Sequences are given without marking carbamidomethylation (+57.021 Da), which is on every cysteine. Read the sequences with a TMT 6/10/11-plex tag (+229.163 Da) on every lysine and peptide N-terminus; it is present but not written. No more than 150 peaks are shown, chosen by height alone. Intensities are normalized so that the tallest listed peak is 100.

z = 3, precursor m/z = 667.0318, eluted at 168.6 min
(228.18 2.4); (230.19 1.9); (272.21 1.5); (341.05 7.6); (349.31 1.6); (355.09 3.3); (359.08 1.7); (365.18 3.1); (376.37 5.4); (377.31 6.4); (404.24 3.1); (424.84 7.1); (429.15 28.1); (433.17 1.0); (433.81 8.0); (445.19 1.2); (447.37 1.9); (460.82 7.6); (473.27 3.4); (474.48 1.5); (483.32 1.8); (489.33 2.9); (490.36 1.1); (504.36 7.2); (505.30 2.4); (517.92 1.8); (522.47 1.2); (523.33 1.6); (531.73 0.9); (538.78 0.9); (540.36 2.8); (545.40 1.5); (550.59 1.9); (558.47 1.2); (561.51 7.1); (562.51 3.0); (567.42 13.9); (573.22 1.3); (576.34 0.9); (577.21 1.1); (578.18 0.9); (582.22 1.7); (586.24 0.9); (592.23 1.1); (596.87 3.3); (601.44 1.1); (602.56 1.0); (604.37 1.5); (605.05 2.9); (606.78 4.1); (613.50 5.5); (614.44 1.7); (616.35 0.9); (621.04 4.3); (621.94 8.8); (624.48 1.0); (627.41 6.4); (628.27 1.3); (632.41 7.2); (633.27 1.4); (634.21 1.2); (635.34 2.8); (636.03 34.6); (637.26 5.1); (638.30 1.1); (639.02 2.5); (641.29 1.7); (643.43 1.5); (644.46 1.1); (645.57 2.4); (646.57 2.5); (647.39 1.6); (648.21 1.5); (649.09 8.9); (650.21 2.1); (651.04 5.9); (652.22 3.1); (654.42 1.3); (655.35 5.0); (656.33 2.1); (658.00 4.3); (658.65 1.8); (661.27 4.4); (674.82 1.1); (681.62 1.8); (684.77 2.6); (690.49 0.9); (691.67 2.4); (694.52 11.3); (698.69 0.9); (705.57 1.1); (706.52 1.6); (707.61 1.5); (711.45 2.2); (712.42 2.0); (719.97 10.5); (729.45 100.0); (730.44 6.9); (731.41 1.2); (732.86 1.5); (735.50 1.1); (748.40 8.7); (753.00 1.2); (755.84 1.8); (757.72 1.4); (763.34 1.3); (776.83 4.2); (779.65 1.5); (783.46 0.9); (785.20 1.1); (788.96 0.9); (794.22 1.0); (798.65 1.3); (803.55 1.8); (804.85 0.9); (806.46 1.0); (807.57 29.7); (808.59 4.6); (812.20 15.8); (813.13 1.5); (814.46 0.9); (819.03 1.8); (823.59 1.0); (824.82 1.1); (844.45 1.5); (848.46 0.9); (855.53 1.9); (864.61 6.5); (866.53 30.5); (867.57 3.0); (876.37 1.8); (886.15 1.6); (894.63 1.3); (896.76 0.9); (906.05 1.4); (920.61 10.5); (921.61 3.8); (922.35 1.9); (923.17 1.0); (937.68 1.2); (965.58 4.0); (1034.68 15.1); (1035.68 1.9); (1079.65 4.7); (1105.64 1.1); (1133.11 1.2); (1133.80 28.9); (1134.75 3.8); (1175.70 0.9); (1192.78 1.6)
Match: FPYGILNVHPSCLPR
Confidence: 0.99
Also possible: -
Elemental formula: C90[13C]4H144N23[15N]O22S
Share of listed intensity explained: 53%
Backbone bonds with an ion: 9 of 14
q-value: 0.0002
Source protein: Methionyl-tRNA formyltransferase, mitochondrial (MTFMT, Q96DP5)
Organism: Homo sapiens
Peaks accounted for: 377.31 (b1) | 433.81 (y7(2+)) | 540.36 (y9(2+)) | 567.42 (b8(2+)) | 596.87 (y10(2+)) | 632.41 (y5) | 633.27 (y5 13C) | 636.03 (b9(2+)) | 694.52 (b4) | 711.45 (y6-H2O) | 729.45 (y6) | 730.44 (y6 13C) | 807.57 (b5) | 808.59 (b5 13C) | 812.20 (y14(2+)) | 864.61 (b13(2+)) | 866.53 (y7) | 867.57 (y7 13C) | 920.61 (b6) | 921.61 (b6 13C) | 965.58 (y8) | 1034.68 (b7) | 1035.68 (b7 13C) | 1079.65 (y9) | 1133.80 (b8) | 1134.75 (b8 13C)

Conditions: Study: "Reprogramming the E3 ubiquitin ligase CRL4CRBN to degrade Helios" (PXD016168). Sample organism: Homo sapiens. Recorded for this sample: run type: fraction series; strain: Jurkat; material: cells; health: T-cell acute lymphoblastic leukemia cell line; time: 4 hours; tmt channels: vehicle (DMSO) x3, ALV1 1 µM, ALV2 1 µM; fraction: 18. Protease used: trypsin. Fragmentation: CID; instrument: Orbitrap Fusion Lumos. Fragment tolerance: 0.5 m/z.